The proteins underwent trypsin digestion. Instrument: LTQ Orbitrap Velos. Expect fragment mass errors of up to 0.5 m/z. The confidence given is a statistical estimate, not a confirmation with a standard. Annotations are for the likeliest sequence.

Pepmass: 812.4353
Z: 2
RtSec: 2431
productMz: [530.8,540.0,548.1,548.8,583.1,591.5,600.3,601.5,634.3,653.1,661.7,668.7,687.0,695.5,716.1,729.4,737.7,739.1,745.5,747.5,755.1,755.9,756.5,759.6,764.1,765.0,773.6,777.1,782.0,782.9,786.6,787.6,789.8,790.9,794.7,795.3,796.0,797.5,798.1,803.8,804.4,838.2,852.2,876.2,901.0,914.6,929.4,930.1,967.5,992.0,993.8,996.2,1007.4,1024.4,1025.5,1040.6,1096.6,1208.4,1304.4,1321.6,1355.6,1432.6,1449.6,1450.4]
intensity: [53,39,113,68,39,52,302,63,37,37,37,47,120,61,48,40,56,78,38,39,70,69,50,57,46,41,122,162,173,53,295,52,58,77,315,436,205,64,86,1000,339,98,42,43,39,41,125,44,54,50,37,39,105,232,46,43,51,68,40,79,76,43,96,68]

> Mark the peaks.
600.3 = y5 | 729.4 = y6 +E | 929.4 = y8 +SL | 687.0 = y12²⁺ | 782.0 = b7 | 1024.4 = b9 +LE | 1208.4 = b11 +AL | 1321.6 = b12 +L | 1449.6 = b13 +Q | 1040.6 = y9-H2O | 1355.6 = y12-NH3 | 548.1 = b5-H2O | 764.1 = b7-H2O | 1007.4 = b9-NH3 | 1432.6 = b13-NH3 | 803.8 = precursor-H2O²⁺ | 601.5 = y5 13C | 782.9 = b7 13C | 1025.5 = b9 13C

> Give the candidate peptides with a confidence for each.
NHGTRESLEALLQR [99%]

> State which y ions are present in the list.
y5, y6, y8 and y12.